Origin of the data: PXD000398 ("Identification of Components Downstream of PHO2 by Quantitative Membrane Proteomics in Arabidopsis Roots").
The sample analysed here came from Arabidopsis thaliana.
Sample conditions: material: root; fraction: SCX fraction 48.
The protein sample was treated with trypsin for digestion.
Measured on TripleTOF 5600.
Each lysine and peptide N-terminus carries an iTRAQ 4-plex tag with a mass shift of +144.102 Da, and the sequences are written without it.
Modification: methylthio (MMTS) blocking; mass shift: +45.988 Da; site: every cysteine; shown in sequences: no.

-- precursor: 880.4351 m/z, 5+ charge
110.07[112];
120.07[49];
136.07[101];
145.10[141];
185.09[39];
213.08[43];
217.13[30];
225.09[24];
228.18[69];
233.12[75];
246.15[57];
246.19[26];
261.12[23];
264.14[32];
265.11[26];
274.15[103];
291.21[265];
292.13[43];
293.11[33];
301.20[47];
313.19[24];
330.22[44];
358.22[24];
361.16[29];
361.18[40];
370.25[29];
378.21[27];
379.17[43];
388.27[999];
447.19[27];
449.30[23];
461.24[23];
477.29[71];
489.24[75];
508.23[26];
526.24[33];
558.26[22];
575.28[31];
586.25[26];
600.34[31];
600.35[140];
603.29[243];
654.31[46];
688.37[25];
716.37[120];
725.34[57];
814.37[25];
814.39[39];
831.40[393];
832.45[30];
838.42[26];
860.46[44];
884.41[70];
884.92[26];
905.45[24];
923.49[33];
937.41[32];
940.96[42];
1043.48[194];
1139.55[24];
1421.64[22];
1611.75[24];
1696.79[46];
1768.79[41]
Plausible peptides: {"ESQNIDPDPGHSFQAIYEQVFGKPFSDESPYPDPK": "90%"}
Molecular formula: C191[13C]9H289N46[15N]3O63 | Calculated mass: 4397.1130 Da | Source protein: Non-specific phospholipase C3 (NPC3, Q9SRQ6) | Residues: 71-105 | Observed mass: 4397.139 Da
Annotated peaks:
- 261.12: internal-PY
- 274.15: b1
- 361.18: b2
- 388.27: y2
- 447.19: internal-PFSD
- 461.24: a3
- 477.29: internal-FGK
- 489.24: b3
- 526.24: internal-PGHSF
- 600.35: y4
- 603.29: b4
- 716.37: b5
- 814.37: b6-17
- 831.40: b6
- 860.46: y6
- 884.41: b15^2
- 940.96: b16^2
- 1043.48: b8
- 1421.64: b12
- 1696.79: b14